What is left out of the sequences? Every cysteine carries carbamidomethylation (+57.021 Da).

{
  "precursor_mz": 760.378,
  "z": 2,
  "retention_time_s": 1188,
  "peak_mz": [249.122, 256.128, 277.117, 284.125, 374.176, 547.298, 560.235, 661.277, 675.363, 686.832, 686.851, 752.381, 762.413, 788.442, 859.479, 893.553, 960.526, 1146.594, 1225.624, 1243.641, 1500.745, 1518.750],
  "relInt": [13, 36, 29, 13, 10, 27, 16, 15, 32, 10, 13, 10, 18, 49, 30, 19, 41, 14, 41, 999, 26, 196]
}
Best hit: FEPGETALQCVLR [very high]
Calculated mass: 1518.7501 Da
Explained intensity: 81%
Taxon: Akkermansia muciniphila
Order not fixed by the main ion series: G4-E5, C10-R13
Peak identities: 547.30 y4, 675.36 y5, 788.44 y6, 859.48 y7, 960.53 y8, 1146.59 y10, 1243.64 y11, 686.85 y12(2+), 277.12 b2, 374.18 b3, 560.24 b5, 661.28 b6, 1225.62 y11-H2O, 249.12 a2, 284.13 int EPG

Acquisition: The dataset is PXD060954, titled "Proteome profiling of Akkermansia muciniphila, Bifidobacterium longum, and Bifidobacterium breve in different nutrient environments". This sample is of Akkermansia muciniphila ATCC BAA-835 origin. Proteolysis was carried out with trypsin. Spectra from timsTOF Pro.